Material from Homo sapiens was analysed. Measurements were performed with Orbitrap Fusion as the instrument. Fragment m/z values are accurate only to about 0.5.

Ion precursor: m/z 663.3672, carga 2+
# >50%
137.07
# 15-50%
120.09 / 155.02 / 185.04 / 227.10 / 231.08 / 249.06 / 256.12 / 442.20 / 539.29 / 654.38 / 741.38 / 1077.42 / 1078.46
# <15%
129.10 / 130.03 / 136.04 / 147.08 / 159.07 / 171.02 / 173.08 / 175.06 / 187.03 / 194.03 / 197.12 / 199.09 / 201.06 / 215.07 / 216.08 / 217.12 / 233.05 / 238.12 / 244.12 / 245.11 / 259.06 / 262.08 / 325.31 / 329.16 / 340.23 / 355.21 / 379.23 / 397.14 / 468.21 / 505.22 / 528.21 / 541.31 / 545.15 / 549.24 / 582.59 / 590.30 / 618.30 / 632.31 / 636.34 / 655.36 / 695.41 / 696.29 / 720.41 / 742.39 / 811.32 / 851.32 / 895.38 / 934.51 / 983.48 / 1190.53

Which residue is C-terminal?
K, that is, lysine.

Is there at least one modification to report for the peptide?
The answer is yes: a heavy SILAC label on K5 and a heavy SILAC label on K12.

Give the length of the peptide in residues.
12 amino acid residues.

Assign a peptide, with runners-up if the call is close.
EFDGK(+8)SLVSVTK(+8), 0.99

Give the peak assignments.
155.02: y1; 256.12: y2; 355.21: y3; 442.20: y4; 541.31: y5; 654.38: y6; 741.38: y7; 934.51: y9; 137.07: y1-18; 238.12: y2-18; 636.34: y6-18; 259.06: b2-18; 249.06: a2; 120.09: F immonium; 655.36: y6 isotope; 742.39: y7 isotope

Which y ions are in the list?
y1, y2, y3, y4, y5, y6, y7 and y9.